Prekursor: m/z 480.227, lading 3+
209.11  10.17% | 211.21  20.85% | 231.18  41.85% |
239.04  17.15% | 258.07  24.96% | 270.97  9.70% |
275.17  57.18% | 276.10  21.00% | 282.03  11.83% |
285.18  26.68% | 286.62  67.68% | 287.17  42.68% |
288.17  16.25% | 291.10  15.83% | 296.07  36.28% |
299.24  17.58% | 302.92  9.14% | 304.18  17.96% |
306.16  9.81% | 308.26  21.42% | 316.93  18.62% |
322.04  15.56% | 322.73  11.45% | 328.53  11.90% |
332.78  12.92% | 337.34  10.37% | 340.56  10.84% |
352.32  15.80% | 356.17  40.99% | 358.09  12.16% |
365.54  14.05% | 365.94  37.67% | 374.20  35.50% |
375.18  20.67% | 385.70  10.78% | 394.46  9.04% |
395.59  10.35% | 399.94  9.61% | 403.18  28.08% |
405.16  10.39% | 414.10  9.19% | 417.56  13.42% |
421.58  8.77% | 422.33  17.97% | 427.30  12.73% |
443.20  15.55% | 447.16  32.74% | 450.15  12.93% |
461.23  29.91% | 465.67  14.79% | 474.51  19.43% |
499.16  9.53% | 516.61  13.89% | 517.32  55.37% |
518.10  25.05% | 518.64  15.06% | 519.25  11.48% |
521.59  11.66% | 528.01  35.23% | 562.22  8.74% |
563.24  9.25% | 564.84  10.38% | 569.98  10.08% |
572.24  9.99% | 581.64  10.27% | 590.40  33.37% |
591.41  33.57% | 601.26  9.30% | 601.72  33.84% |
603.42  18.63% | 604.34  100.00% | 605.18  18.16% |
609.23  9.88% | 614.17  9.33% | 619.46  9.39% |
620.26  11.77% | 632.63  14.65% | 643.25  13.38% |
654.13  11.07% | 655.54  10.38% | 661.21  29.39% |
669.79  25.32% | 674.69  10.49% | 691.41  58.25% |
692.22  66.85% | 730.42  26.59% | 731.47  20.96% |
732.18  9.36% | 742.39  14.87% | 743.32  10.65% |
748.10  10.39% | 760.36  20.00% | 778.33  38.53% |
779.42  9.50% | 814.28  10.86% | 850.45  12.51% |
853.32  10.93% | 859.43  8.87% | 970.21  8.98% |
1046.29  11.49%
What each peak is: 304.18 = y2 +ER; 403.18 = y3 +V; 517.32 = y4 +N; 604.34 = y5 +S; 691.41 = y6 +S; 778.33 = y7 +S; 275.17 = b2 +HH; 374.20 = b3 +V; 461.23 = b4 +S; 231.18 = b4++; 590.40 = b5 +E; 356.17 = b3-H2O; 443.20 = b4-H2O; 572.24 = b5-H2O; 605.18 = y5 iso1; 779.42 = y7 iso1
Sequence: HHVSEASSSNVER, 0.99
Share of listed intensity explained: 29%
Order taken from the database: E12-R13

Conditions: The sample analysed here came from Arabidopsis thaliana. Experimental condition: genotype: DCS6 overexpression (YFP tag); treatment: immunoprecipitation bait DCS6 (YFP tag). Protein cleavage by trypsin. MS/MS on Orbitrap Fusion, fragmentation by HCD. Fragments were measured at unit resolution, so match them within 0.5 m/z.